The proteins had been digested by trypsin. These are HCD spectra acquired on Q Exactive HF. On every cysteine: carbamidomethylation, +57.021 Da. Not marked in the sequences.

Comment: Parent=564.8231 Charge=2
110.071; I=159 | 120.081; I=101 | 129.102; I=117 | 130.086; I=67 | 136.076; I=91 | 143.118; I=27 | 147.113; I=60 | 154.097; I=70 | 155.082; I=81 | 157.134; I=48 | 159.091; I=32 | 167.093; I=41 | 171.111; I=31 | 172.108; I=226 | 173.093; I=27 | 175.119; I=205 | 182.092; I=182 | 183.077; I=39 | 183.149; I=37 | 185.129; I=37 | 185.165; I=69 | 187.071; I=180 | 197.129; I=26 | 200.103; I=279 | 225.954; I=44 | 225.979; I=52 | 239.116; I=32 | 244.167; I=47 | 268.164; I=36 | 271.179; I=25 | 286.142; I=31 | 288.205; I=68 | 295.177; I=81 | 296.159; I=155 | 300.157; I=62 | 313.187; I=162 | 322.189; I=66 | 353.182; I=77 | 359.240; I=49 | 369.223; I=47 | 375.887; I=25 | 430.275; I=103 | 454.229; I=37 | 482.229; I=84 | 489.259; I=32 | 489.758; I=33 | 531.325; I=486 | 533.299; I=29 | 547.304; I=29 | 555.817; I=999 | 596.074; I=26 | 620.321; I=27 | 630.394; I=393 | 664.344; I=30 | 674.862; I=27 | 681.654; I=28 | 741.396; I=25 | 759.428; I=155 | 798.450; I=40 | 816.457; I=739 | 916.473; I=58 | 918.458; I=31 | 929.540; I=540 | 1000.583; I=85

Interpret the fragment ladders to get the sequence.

Converting the precursor at m/z 564.8231 (2+) to neutral mass gives 1127.632 Da.

y ions, from the C-terminus, starting at water plus a proton (19.018):
y1 175.119: +156.101 = R
y2 288.205: +113.086 = L/I
y3 359.240: +71.035 = A
y4 430.275: +71.035 = A
y5 531.325: +101.050 = T
y6 630.394: +99.069 = V
y7 759.428: +129.034 = E
y8 816.457: +57.029 = G
y9 929.540: +113.083 = L/I
y10 1000.583: +71.043 = A
Last y ion to whole peptide (MH+): 128.06 = Q

b series read N-terminus first; origin at a proton (1.007):
b2 200.103: +199.096 = a gap that could be A + Q
b3 313.187: +113.084 = L/I

Match: QALGEVTAALR, calculated mass 1127.630 Da. The steps do not tell L from I, so the letters chosen there are not shown by the ladders.

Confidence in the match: 99%
Peak assignments: 555.817 [p-H2O++], 816.457 [y8+], 929.540 [y9+], 531.325 [y5+], 630.394 [y6+], 200.103 [b2+], 172.108 [a2+], 175.119 [y1+], 182.092 [b2-H2O+], 187.071 [int. GE], 313.187 [b3+], 759.428 [y7+], 296.159 [b3-NH3+], 430.275 [y4+], 1000.583 [y10+], 482.229 [b5-NH3+], 155.082 [int. TA-H2O], 295.177 [b3-H2O+], 353.182 [b4-NH3+], 288.205 [y2+], 300.157 [int. LGE], 359.240 [y3+], 157.134 [int. AL-CO], 798.450 [y8-H2O+], 183.077 [b2-NH3+], 185.129 [int. AL], 171.111 [int. LG], 286.142 [int. GEV], 143.118 [int. LG-CO], 173.093 [int. TA], 271.179 [y2-NH3+]